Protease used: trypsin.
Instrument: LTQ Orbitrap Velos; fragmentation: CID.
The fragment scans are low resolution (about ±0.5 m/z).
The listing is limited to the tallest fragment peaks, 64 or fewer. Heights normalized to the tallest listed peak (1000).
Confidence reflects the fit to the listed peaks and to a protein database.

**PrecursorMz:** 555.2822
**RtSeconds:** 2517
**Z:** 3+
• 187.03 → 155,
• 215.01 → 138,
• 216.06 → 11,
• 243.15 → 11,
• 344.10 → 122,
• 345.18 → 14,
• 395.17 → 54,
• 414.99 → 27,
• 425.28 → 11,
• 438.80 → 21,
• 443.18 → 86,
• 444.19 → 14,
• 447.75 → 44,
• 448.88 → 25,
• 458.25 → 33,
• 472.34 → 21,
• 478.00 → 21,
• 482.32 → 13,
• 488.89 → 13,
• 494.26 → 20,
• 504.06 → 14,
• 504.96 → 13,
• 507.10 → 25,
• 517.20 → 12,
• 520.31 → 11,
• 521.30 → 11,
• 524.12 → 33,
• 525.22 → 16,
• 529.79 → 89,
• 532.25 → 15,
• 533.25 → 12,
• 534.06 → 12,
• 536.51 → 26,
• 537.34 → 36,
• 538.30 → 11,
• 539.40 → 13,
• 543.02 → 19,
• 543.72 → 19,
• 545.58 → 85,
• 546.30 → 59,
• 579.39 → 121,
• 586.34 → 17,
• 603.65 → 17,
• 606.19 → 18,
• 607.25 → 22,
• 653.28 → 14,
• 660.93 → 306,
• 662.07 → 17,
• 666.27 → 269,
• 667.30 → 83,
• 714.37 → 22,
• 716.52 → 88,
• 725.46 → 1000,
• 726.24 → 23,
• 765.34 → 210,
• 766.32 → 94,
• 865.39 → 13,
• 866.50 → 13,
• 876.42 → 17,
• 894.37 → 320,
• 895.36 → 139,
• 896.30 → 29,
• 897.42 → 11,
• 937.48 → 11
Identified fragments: 458.25 y4 | 714.37 y6 | 414.99 y7++ | 472.34 y8++ | 529.79 y9++ | 579.39 y10++ | 660.93 y11++ | 725.46 y12++ | 215.01 b2 | 344.10 b3 | 507.10 b4 | 716.52 y12-H2O++ | 187.03 a2
Top hit: DVEYVDDNKQGIIR
Estimated confidence: 99%
Next best: none
Mods: none
Elemental formula: C71H114N20O26
Precursor error: +2.1 ppm
Share of listed intensity explained: 50%
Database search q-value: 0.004
Measured neutral mass: 1662.825 Da
Order taken from the database: D1-V2, K9-Q10, G11-R14